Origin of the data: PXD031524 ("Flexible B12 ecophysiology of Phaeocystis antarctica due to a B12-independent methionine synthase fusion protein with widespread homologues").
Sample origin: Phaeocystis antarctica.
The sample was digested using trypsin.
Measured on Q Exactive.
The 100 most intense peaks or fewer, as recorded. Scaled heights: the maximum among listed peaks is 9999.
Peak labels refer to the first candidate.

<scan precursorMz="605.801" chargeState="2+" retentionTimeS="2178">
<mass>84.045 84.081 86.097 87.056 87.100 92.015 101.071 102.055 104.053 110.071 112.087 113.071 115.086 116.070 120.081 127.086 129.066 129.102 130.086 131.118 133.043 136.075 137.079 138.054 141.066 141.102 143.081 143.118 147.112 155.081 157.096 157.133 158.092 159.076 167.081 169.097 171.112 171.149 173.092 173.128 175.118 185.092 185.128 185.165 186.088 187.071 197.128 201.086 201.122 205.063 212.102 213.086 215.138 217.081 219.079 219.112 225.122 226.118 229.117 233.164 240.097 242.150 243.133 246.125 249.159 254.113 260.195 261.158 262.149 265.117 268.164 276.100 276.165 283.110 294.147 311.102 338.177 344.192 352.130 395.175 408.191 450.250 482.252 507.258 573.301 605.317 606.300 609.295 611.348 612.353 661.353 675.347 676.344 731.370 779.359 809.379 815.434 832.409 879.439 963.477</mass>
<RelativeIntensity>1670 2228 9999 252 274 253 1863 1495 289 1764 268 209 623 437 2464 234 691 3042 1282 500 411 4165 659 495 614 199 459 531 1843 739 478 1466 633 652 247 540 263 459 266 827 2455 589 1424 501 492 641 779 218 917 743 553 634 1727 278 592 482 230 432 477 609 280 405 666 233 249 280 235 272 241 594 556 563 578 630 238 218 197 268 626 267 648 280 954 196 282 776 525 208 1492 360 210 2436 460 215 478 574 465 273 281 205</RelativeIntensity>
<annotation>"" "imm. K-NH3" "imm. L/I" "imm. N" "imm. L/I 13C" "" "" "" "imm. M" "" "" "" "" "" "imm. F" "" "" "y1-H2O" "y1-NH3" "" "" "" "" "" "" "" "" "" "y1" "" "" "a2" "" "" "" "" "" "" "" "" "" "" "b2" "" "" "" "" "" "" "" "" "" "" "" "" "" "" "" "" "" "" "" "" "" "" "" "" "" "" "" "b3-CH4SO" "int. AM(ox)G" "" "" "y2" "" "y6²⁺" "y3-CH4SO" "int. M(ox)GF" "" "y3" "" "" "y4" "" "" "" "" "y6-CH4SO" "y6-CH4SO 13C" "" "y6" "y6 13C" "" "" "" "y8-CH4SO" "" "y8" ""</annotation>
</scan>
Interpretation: IAM(ox)GFPAVNM(ox)K (very high, 99%)
PTMs: oxidation on M3 and oxidation on M10; Bond coverage: 7 of 10; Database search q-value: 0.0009; From protein: Carbamoyl phosphate synthase ATP-binding domain-containing protein (PANT1444_LOCUS1868, A0A7S0DZ91); Location: 560-570; Organism: Phaeocystis antarctica; Order taken from the database: I1-A2, G4-F5, P6-A7